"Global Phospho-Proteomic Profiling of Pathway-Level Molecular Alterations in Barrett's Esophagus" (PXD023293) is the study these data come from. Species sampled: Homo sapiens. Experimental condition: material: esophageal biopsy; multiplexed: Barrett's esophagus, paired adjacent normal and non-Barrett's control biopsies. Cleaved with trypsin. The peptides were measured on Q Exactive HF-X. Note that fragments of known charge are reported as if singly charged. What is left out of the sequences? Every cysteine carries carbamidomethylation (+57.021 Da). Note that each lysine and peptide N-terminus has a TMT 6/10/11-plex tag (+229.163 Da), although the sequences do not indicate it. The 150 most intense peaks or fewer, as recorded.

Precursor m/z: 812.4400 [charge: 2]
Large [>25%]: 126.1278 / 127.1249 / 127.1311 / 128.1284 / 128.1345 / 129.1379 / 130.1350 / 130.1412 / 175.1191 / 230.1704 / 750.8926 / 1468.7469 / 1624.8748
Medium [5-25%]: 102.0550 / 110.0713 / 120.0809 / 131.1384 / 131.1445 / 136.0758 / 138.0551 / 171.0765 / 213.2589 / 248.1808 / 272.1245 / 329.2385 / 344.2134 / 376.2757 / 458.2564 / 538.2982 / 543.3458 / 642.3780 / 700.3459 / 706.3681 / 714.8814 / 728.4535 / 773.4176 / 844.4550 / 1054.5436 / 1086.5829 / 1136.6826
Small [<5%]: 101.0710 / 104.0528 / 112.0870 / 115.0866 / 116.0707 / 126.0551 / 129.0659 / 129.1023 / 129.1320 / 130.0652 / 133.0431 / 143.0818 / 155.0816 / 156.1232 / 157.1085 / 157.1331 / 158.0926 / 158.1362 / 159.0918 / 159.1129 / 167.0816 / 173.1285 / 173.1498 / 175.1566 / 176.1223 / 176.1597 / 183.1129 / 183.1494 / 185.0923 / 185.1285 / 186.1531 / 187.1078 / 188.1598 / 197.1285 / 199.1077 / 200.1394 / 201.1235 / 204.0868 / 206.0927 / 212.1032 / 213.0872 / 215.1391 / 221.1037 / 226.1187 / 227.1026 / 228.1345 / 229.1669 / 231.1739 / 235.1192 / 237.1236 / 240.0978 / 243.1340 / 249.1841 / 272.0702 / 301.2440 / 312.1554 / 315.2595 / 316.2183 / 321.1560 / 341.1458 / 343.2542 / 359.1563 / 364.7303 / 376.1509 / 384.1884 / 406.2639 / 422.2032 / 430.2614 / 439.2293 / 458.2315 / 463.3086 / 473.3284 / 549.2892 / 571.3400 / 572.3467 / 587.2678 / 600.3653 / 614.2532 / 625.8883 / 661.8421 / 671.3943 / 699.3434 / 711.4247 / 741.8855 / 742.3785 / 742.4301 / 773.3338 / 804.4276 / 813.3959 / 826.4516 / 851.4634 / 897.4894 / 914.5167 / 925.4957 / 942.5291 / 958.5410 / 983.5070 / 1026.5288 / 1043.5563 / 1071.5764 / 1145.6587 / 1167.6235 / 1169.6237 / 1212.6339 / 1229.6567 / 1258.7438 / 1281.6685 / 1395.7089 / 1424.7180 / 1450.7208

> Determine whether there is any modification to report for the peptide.
Modifications to report: none.

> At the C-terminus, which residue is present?
Arginine, R.

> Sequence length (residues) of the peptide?
12 residues.

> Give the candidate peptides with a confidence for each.
NNIAMALEVTYR
Conf.: 0.99
Other contenders: -

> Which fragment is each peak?
175.1191 y1 | 439.2293 y3 | 538.2982 y4 | 851.4634 y7 | 344.2134 b1 | 458.2564 b2 | 571.3400 b3 | 642.3780 b4 | 773.4176 b5 | 844.4550 b6 | 1086.5829 b8 | 157.1085 y1-H2O | 158.0926 y1-NH3 | 321.1560 y2-NH3 | 422.2032 y3-NH3 | 826.4516 b6-H2O | 316.2183 a1 | 430.2614 a2 | 543.3458 a3 | 102.0550 E immonium | 104.0528 M immonium | 112.0870 R-NH3 immonium | 136.0758 Y immonium | 230.1704 tag ion | 126.1278 reporter | 127.1249 reporter | 127.1311 reporter | 128.1284 reporter | 128.1345 reporter | 129.1320 reporter | 129.1379 reporter | 130.1350 reporter | 130.1412 reporter | 131.1384 reporter | 131.1445 reporter | 176.1223 y1 iso1 | 231.1739 tag ion iso1